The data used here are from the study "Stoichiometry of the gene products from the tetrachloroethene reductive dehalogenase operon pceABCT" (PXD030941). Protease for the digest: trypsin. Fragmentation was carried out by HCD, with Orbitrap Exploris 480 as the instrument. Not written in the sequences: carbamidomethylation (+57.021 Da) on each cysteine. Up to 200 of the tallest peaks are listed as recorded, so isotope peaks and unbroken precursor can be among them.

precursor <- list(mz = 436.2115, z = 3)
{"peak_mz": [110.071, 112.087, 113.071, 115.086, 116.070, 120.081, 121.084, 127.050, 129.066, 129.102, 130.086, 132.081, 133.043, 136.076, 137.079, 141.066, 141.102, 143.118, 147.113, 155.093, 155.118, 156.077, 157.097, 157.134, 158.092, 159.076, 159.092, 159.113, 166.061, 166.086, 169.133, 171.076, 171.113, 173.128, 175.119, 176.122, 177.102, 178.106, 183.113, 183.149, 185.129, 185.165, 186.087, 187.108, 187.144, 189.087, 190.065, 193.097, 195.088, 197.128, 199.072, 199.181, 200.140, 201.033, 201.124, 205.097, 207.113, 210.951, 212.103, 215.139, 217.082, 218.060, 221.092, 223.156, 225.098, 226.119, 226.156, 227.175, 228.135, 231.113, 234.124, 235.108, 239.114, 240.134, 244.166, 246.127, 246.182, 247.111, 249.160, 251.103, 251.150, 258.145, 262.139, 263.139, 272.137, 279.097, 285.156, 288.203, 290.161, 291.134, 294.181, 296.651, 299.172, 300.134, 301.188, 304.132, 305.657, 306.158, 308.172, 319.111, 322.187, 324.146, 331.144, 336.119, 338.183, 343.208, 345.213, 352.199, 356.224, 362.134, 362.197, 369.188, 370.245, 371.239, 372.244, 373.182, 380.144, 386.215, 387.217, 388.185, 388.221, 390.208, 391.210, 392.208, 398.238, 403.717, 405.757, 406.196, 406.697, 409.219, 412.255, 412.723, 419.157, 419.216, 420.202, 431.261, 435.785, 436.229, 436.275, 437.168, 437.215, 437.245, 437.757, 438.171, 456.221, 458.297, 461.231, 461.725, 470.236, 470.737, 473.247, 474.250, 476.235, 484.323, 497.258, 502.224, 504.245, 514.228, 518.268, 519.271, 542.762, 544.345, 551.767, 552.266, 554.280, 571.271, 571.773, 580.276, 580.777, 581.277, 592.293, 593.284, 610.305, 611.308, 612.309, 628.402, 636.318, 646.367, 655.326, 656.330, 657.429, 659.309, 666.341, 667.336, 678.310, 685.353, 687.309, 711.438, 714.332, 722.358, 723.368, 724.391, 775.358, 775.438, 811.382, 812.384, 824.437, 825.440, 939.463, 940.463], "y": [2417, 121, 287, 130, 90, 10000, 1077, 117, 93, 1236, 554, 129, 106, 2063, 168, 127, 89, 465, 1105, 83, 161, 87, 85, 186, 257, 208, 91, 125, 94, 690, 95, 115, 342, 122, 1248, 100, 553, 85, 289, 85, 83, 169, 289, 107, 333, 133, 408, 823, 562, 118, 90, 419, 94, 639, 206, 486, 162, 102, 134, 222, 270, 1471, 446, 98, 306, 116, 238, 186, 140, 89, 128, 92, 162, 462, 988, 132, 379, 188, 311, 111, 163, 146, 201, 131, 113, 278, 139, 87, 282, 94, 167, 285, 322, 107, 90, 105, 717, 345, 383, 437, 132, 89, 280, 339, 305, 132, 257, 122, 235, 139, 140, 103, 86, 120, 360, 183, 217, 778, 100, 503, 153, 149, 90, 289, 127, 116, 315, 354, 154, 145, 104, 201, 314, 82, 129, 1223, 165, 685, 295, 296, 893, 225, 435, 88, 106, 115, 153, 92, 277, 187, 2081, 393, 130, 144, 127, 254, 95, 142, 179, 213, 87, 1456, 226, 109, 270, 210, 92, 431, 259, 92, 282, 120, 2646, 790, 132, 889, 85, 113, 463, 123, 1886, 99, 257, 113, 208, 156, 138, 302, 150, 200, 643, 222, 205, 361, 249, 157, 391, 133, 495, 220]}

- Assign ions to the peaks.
  imm F (120.081), y5 (610.305), imm H (110.071), y4 (473.247), imm Y (136.076), y1 (175.119), imm F iso1 (121.084), int GY-CO (193.097), y5 iso1 (611.308), y3 (386.215), y5++ (305.657), a2 (177.102), y8 (939.463), b2 (205.097), int GY (221.092), y10++ (580.276), y4 iso1 (474.250), y7 (824.437), y5++ iso1 (306.158), int GYD (336.119), int TI-CO (187.144), int HS (225.098), int IHS (338.183), int GYDT (437.168), y5-H2O++ (296.651), y5-H2O (592.293), int YD (279.097), y8++ (470.236), int DT (217.082), y10++ iso1 (580.777), y1-NH3 (158.092), y9++ (551.767), int TI (215.139), y8 iso1 (940.463), int YDT (380.144), y10-H2O++ (571.271), y7++ (412.723), y8++ iso1 (470.737), imm Y iso1 (137.079), int IH (251.150), y8-H2O++ (461.231), y6++ (362.197), int YDT-H2O (362.134), int PN (212.103), int DT-CO (189.087), y7 iso1 (825.440), y5 iso2 (612.309), int TIH (352.199), imm R-NH3 (112.087), y5-NH3 (593.284), int TI-H2O (197.128), y7-H2O++ (403.717), y2-NH3 (272.137), int YD-CO (251.103), y9++ iso1 (552.266), y4-NH3 (456.221), y3-NH3 (369.188), y1 iso1 (176.122), y3 iso1 (387.217), int IH-CO (223.156), y10++ iso2 (581.277), y8-NH3++ (461.725), y10-H2O++ iso1 (571.773), int DT-H2O (199.072), y9-H2O++ (542.762), a2 iso1 (178.106)

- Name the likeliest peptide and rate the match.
  FGYDTIHSPNR
Assignment confidence: high, 99%

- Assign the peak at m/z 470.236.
  The identity of the m/z 470.236 peak is y8++: the last 8 residues (DTIHSPNR), charge 2+.